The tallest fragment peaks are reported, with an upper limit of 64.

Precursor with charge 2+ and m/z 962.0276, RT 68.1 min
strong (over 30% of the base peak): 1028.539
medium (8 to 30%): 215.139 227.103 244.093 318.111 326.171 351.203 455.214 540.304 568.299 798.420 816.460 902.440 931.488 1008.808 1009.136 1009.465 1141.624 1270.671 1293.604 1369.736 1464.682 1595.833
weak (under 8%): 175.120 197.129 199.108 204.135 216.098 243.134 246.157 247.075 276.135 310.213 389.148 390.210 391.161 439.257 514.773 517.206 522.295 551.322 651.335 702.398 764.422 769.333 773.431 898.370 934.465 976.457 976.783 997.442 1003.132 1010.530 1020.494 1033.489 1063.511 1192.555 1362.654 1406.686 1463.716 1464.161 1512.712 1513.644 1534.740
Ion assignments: y1 +R at 175.120 | y3 +SQ at 390.210 | y7 at 816.460 | y8 +N[+0.9840] at 931.488 | y9 +P at 1028.539 | y9++ at 514.773 | y10 +L at 1141.624 | y11 +E at 1270.671 | y12 +V at 1369.736 | y14 +PE at 1595.833 | y14++ at 798.420 | b2 +LT at 215.139 | y9-H2O at 1010.530 | b2-H2O at 197.129 | b3-H2O at 310.213 | b7-H2O at 764.422 | PE-CO internal at 199.108 | SQ internal at 216.098 | PE internal at 227.103 | EL internal at 243.134 | PEV internal at 326.171 | IPEV internal at 439.257 | PEVE internal at 455.214 | PEVEL internal at 568.299
What it could be:
#1 LTIPEVELPN[+0.9840]AELLSQR, secure, 99%
Modified residues: deamidation on N10; Precursor mass error: +2.4 ppm; Intensity explained: 57%; Bond coverage: 10 of 16; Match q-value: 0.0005; Protein match: ATP-dependent RNA helicase DeaD (deaD, A0A6L9JST2); Location: 367-383; Organism: Photorhabdus laumondii; Order not fixed by the main ion series: L1-T2, P4-E5, A11-L14, S15-Q16

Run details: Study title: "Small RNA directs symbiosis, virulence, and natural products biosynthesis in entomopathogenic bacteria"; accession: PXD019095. Origin (species): Photorhabdus laumondii. Cell pellets lysed in deoxycholate buffer, reduced with TCEP, alkylated with chloroacetamide, trypsin digested, desalted on C18 spin columns; nanoLC C18 30 min gradient on Q Exactive Plus, label-free quantification. Enzyme used for proteolysis: trypsin.